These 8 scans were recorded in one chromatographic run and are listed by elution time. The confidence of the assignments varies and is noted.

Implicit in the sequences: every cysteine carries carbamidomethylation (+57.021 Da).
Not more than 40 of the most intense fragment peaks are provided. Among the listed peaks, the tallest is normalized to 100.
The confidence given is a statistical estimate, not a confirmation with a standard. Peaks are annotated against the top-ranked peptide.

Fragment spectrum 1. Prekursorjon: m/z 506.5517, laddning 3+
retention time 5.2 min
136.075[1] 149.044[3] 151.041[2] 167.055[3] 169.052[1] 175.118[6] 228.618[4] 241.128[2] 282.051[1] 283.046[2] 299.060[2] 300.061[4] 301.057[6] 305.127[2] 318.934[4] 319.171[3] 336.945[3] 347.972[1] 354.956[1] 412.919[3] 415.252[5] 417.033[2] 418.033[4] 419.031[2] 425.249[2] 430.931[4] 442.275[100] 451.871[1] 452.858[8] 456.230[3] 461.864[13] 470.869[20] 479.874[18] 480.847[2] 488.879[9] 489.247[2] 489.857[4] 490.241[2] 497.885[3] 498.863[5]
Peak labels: 175.118 y1, 319.171 y3, 456.230 y4, 228.618 y4²⁺, 136.075 imm Y
Sequence: GSGSGHSSGYGQHGSR
Assignment confidence: tentative
Other contenders: none in contention

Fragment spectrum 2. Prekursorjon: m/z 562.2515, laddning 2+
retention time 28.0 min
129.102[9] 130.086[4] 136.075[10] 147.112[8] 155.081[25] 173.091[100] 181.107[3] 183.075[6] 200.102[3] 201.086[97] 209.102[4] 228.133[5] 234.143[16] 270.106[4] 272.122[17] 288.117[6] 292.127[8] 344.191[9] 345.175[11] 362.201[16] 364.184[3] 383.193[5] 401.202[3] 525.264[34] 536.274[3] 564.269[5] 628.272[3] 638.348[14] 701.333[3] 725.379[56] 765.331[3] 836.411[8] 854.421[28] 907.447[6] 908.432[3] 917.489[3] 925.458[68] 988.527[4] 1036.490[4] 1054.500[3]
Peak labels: 147.112 y1, 628.272 y5, 765.331 y6, 228.133 b3, 129.102 y1-H2O, 130.086 y1-NH3, 344.191 y3-CH4SO, 701.333 y6-CH4SO, 136.075 imm Y
Sequence: GAVMHYGNM(ox)K
Assignment confidence: leaning
Other contenders: none in contention

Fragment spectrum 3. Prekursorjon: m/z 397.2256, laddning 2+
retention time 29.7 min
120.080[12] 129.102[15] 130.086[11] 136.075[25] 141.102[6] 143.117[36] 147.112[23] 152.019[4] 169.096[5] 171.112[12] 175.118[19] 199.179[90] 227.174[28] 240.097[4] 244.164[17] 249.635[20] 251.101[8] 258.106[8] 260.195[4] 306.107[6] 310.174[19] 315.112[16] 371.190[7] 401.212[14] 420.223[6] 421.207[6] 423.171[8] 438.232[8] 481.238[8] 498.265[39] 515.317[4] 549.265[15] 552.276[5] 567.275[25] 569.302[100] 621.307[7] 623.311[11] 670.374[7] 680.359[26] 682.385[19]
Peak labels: 147.112 y1, 567.275 y5, 680.359 y6, 227.174 b2, 129.102 y1-H2O, 130.086 y1-NH3, 549.265 y5-H2O, 199.179 a2, 120.080 imm F
Sequence: LLSDAFK
Assignment confidence: doubtful
Other contenders: LLSFGEK [doubtful]; LLMSTTK [doubtful]

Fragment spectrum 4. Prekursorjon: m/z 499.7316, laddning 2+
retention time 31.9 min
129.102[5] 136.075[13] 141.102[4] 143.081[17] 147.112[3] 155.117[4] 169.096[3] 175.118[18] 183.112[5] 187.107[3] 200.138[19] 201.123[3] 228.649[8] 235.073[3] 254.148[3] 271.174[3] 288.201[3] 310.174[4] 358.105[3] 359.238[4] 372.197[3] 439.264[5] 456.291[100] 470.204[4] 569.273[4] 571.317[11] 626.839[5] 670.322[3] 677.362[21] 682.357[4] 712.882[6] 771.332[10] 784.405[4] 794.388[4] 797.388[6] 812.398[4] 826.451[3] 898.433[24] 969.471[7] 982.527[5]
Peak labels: 147.112 y1, 310.174 y2, 470.204 y3, 569.273 y4, 771.332 y6, 129.102 y1-H2O, 200.138 a2, 136.075 imm Y
Sequence: NISDVCYK
Assignment confidence: fairly confident
Other contenders: none in contention
Formula: C42H67N11O15S
Species: Mus musculus

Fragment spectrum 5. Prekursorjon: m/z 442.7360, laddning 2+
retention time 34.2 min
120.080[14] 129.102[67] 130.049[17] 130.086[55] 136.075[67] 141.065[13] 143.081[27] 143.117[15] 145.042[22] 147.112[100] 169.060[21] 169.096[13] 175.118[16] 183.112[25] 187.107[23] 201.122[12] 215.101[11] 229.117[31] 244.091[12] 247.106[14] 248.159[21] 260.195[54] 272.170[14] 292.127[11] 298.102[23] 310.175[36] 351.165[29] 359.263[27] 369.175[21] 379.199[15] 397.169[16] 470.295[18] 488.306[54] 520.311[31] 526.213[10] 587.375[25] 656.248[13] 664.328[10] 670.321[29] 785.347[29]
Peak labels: 147.112 y1, 260.195 y2, 359.263 y3, 488.306 y4, 587.375 y5, 298.102 b3, 397.169 b4, 526.213 b5, 129.102 y1-H2O, 130.086 y1-NH3, 470.295 y4-H2O, 169.060 b2-H2O, 369.175 a4
Sequence: EGE(-h2o)VEVLK
Assignment confidence: tentative
Other contenders: E(-h2o)GEVEVLK [tentative]
Species: Mus musculus

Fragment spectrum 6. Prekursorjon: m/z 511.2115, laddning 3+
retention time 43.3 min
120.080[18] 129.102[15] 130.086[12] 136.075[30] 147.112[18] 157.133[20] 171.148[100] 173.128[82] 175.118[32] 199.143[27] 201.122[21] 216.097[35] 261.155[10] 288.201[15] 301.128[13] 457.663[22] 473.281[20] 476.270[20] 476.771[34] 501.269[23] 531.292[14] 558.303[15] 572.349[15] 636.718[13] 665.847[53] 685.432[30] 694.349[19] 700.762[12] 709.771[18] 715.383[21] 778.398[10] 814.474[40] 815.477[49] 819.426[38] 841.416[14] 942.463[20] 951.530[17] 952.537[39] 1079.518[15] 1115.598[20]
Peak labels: 147.112 y1, 709.771 y12²⁺, 129.102 y1-H2O, 130.086 y1-NH3, 700.762 y12-H2O²⁺, 157.133 a2
Sequence: LAQESTMDIENDK and a potassium ion in place of a proton (+37.956 Da), position not fixed by the fragments
Assignment confidence: doubtful
Other contenders: none in contention

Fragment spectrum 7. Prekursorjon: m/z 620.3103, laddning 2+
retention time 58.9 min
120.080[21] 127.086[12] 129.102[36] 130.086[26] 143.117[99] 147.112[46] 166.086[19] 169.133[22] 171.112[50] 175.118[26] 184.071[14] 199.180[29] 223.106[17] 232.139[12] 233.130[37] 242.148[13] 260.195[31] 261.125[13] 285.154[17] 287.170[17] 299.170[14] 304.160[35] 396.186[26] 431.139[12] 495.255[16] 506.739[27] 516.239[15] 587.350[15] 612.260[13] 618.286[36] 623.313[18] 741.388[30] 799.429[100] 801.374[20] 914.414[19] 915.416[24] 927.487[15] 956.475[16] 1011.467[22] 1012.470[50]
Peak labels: 147.112 y1, 260.195 y2, 171.112 b2, 242.148 b3, 299.170 b4, 129.102 y1-H2O, 130.086 y1-NH3, 143.117 a2
Sequence: GLAGVENVSELK with an aluminium ion in place of three protons (+23.958 Da) (unlocalised)
Assignment confidence: tentative
Other contenders: none in contention

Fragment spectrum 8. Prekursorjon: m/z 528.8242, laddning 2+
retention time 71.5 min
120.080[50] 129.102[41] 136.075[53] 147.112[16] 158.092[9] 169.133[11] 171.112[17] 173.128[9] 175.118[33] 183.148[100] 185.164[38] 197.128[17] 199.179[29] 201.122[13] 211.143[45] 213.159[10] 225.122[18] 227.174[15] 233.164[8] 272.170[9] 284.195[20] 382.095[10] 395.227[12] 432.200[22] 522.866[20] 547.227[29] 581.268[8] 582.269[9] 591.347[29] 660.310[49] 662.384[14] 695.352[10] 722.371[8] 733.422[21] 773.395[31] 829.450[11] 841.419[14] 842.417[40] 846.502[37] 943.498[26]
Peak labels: 147.112 y1, 395.227 y3, 591.347 y5, 662.384 y6, 733.422 y7, 846.502 y8, 211.143 b2, 129.102 y1-H2O, 183.148 a2, 120.080 imm F
Sequence: PIIAAPVFTK
Assignment confidence: confident
Other contenders: none in contention
Formula: C52H85N11O12
Species: Mus musculus

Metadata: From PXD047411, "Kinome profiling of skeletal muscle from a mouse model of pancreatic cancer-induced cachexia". Taxonomy: Mus musculus. Protease used: trypsin. Instrument: Q Exactive HF, HCD.